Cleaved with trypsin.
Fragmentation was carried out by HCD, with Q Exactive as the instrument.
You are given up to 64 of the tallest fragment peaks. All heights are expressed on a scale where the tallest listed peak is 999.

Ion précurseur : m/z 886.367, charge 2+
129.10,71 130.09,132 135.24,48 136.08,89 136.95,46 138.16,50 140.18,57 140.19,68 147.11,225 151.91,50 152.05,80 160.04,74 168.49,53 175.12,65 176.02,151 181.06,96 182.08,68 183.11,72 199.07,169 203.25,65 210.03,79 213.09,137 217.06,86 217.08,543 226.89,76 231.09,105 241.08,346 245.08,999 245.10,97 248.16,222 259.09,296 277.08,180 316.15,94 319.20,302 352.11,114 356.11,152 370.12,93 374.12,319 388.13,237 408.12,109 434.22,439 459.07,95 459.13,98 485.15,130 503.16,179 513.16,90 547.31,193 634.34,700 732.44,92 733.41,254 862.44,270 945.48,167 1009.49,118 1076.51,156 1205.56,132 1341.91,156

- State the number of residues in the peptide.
  15 residues in total.

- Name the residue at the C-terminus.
  Lysine, written K.

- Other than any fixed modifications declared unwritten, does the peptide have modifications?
  Yes, the peptide carries oxidation on M7.

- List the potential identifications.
  1) DEEEEMM(+15.99)EVSLDATK | 0.85
2) DEEEEM(+15.99)MEVSLDATK | 0.10

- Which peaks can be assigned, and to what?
  129.10 → y1-H2O
130.09 → y1-NH3
147.11 → y1
217.08 → a2
231.09 → internal-EE-CO
241.08 → internal-EE-H2O
245.08 → b2
248.16 → y2
259.09 → internal-EE
277.08 → internal-M(+15.99)E
316.15 → internal-EVS
319.20 → y3
356.11 → b3-H2O
370.12 → internal-EEE-H2O
374.12 → b3
388.13 → internal-EEE
408.12 → internal-EMM(+15.99)
434.22 → y4
485.15 → b4-H2O
503.16 → b4
547.31 → y5
634.34 → y6
733.41 → y7
862.44 → y8
945.48 → y9-CH4SO
1009.49 → y9

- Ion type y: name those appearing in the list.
  y1, y2, y3, y4, y5, y6, y7, y8 and y9.

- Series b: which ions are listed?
  b2, b3 and b4.